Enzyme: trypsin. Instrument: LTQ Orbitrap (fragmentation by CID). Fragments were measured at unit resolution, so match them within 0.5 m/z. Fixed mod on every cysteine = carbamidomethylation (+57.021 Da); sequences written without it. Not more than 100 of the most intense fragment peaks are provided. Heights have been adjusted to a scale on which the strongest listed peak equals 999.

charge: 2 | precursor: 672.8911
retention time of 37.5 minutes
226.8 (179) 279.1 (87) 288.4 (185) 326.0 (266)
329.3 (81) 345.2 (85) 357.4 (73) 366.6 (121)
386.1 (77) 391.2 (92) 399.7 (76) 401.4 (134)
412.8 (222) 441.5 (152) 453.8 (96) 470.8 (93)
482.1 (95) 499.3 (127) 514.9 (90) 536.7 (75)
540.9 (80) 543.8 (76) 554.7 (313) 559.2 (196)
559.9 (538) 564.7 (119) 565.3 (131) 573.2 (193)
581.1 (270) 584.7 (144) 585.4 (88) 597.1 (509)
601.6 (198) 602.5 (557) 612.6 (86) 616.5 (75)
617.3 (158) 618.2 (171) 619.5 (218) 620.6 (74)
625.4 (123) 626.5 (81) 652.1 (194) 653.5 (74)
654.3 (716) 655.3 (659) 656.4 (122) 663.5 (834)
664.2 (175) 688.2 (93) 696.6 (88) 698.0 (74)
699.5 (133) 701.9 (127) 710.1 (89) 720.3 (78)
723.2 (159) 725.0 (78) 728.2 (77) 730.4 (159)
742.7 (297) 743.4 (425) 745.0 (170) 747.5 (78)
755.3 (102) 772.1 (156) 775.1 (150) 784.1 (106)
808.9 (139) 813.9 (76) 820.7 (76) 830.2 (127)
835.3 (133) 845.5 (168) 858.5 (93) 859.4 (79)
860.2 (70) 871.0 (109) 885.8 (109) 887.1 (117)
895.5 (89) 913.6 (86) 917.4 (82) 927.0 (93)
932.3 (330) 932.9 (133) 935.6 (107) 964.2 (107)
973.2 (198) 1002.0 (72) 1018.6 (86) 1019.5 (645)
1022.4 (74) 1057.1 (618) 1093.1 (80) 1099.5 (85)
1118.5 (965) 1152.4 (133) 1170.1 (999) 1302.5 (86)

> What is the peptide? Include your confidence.
1. IIVSCVASNILR | 99%

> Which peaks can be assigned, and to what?
* 326.0 = b3
* 559.9 = y10²⁺
* 573.2 = b5
* 602.5 = y5
* 616.5 = y11²⁺
* 654.3 = b6-H2O
* 663.5 = prec-H2O²⁺
* 743.4 = b7
* 755.3 = y7-NH3
* 830.2 = b8
* 932.3 = y8
* 1019.5 = y9
* 1118.5 = y10

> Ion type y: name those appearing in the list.
y5, y8, y9, y10 and y11.

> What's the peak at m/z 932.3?
The ion y8 gives the peak at m/z 932.3; it corresponds to the last 8 residues (CVASNILR), charge 1+.

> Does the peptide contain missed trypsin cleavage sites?
It has none.